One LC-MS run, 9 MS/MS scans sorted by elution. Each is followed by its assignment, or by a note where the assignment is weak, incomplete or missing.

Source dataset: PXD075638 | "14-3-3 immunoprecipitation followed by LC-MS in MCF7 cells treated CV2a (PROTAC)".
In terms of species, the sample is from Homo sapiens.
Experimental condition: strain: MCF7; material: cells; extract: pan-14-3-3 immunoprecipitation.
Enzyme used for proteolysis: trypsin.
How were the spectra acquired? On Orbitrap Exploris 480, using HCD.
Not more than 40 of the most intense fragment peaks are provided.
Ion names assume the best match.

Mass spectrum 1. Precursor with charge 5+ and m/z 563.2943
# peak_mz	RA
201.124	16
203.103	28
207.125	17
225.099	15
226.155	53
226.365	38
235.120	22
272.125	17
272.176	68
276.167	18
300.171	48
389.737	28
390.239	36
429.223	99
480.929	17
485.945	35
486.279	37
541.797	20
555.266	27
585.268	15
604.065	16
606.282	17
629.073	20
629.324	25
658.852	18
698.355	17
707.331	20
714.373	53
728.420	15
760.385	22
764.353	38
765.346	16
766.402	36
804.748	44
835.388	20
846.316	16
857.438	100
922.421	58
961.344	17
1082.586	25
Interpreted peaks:
207.125	internal-PH-CO
225.099	internal-HS
226.155	internal-PK
235.120	internal-PH
272.176	a2
300.171	b2
429.223	y9(2+)
541.797	y11(2+)
658.852	y13(2+)
714.373	y21(3+)
760.385	y8
766.402	y23(3+)
857.438	y9
1082.586	y11
Sequences that fit:
1. LWTNGVGGHHSHVLPHPKPPVESSGGK as its M+1 isotope - low, 55%
2. LWTN(deam)GVGGHHSHVLPHPKPPVESSGGK - very low, 35%
Deamidation and a 13C precursor both add about 1 Da.
Protein's organism: Homo sapiens

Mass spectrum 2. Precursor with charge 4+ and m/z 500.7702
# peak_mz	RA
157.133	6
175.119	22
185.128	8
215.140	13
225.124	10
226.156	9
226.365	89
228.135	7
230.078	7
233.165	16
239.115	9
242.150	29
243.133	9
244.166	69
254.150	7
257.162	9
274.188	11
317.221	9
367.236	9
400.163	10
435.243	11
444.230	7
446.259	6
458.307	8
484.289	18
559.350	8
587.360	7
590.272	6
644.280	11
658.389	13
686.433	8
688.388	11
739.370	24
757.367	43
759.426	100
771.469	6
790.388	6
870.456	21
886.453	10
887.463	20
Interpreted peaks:
590.272	b7-H2O
688.388	y13-NH3(2+)
Sequences that fit:
1. HGPAGTSVELGLQ(deam)QGIGLHK - very low, 15%
2. HGPAGTSVELGLQQ(deam)GIGLHK - very low, 15%

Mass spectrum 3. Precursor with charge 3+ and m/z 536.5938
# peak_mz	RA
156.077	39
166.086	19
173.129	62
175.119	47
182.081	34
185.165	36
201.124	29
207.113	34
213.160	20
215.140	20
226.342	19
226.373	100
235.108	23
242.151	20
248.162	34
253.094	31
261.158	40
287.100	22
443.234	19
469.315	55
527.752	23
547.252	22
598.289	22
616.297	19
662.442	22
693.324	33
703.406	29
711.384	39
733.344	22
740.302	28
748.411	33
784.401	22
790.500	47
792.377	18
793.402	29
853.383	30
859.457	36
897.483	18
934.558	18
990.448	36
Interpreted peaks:
261.158	y2
616.297	y10(2+)
733.344	y12(2+)
740.302	y6
853.383	y7
990.448	y8
Sequences that fit:
1. AAAYLQHLC(cam)FGDNK - high, 90%
Calculated monoisotopic mass: 1606.7562 Da | Precursor mass error: +2.1 ppm | Cleavages seen: 6 of 13 | Peptide ends: one end was not made by the enzyme

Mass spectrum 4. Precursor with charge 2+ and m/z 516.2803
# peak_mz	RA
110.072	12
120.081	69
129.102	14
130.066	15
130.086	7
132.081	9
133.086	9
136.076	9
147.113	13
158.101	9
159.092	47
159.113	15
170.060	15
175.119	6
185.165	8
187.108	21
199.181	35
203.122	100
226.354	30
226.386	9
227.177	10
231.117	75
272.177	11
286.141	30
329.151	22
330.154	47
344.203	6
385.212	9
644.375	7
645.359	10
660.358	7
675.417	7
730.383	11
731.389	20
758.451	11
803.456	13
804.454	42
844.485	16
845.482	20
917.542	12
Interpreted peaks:
129.102	y1-H2O
130.086	y1-NH3
147.113	y1
159.092	imm(W)
645.359	y5
758.451	y6
845.482	y7
Sequences that fit:
1. WSLLQ(deam)QQK - low, 40%
2. WSLLQQQ(deam)K - very low, 25%
3. WSLLQQ(deam)QK - very low, 15%
The peaks do not settle the modification site.

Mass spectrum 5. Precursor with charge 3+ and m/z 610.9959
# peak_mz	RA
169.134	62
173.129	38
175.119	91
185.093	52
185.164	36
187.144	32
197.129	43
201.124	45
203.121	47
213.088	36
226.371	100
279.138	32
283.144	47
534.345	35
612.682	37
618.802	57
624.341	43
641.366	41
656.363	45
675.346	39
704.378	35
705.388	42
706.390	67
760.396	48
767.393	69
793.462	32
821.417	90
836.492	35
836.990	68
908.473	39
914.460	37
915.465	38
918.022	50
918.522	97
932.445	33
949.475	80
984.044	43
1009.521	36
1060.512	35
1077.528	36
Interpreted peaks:
175.119	y1
534.345	y4
624.341	b6-NH3
641.366	b6
706.390	y6
821.417	y7
932.445	y8-NH3
949.475	y8
1060.512	y9-NH3
1077.528	y9
Sequences that fit:
1. QKAEALLQQN(deam)GDFLVR - high, 90%
Calculated monoisotopic mass: 1829.9636 Da | Precursor mass error: +1.3 ppm | Cleavages seen: 7 of 15 | Protein's organism: Homo sapiens

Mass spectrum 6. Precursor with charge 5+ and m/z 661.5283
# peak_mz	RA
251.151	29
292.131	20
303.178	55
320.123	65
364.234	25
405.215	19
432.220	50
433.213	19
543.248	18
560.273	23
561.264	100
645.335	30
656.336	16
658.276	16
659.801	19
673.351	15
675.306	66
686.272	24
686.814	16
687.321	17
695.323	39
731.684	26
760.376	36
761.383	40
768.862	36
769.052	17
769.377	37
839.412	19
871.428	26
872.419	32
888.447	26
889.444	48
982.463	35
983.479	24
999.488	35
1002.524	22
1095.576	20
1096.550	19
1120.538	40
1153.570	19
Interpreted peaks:
251.151	internal-LH
303.178	y2
364.234	internal-ILH
432.220	y3
543.248	y4-H2O
561.264	y4
658.276	y5-NH3
659.801	b11(2+)
673.351	y11-NH3(2+)
675.306	y5
686.814	b12-NH3(2+)
687.321	b12-NH3(2+) iso1
695.323	b12(2+)
768.862	b13(2+)
769.052	b19(3+)
839.412	b21(3+)
982.463	y8-NH3
999.488	y8
Sequences that fit:
1. ADN(deam)KFNKEQQNAFYEILHLPNLNEEQR - very low, 25%
2. ADNKFN(deam)KEQQNAFYEILHLPNLNEEQR - very low, 25%
3. ADNKFNKEQQN(deam)AFYEILHLPNLNEEQR - very low, 25%
4. ADNKFNKEQQ(deam)NAFYEILHLPNLNEEQR - very low, 5%
The peaks do not settle the modification site.

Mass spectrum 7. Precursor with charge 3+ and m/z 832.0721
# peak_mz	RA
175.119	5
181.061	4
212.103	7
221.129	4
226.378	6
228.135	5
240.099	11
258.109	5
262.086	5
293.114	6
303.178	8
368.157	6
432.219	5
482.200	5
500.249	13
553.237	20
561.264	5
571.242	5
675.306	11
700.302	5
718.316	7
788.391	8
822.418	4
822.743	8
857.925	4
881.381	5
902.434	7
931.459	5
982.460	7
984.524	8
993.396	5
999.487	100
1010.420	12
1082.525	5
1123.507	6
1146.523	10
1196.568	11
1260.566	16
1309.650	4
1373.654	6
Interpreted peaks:
175.119	y1
240.099	b2-H2O
258.109	b2
303.178	y2
368.157	b3-H2O
432.219	y3
482.200	b4-H2O
553.237	b5-H2O
700.302	b6-H2O
718.316	b6
881.381	b7
993.396	b8-NH3
1010.420	b8
1123.507	b9
1373.654	b11
Sequences that fit:
1. EQQNAFYEILHLPNLTEEQR with a sodium ion in place of a proton (+21.982 Da) (unlocalised) - high, 90%
Protein's organism: Staphylococcus aureus

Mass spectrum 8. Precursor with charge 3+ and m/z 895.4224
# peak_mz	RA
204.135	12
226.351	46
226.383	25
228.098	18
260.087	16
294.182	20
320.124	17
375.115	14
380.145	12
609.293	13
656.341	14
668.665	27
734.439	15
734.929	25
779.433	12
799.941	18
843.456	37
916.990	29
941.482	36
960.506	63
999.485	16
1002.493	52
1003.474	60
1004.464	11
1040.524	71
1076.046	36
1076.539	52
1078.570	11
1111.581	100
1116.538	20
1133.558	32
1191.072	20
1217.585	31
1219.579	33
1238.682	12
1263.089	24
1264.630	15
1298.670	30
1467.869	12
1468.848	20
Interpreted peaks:
228.098	b3-H2O
260.087	internal-SGD
294.182	y2
375.115	internal-SGDD
656.341	y5
799.941	y14(2+)
843.456	y15(2+)
916.990	y16(2+)
960.506	y17(2+)
1040.524	y18(2+)
1076.046	y19(2+)
1076.539	y19(2+) iso1
1133.558	y20(2+)
1191.072	y21(2+)
1219.579	y22(2+)
1238.682	y11
1263.089	y23(2+)
Sequences that fit:
1. ASSGDDAC(cam)SFSGFRPATLTVTNFFK as its M+1 isotope - very high, 99%
Calculated monoisotopic mass: 2682.2384 Da | Cleavages seen: 13 of 24 | Protein's organism: Homo sapiens

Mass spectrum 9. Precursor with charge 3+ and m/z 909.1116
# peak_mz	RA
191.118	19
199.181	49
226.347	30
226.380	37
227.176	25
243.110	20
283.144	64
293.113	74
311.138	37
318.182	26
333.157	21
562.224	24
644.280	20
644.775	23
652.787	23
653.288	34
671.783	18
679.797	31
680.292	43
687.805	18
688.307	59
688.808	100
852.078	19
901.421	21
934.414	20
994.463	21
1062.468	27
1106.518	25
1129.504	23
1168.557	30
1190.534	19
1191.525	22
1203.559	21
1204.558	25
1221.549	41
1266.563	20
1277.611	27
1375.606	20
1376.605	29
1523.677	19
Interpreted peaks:
318.182	b3
901.421	y16(2+)
994.463	y17(2+)
1106.518	b20-H2O(2+)
1129.504	y10
1266.563	y11
Sequences that fit:
1. AVFASFLWHEGIVHDAMAC(cam)SSFLK as its M+2 isotope - low, 60%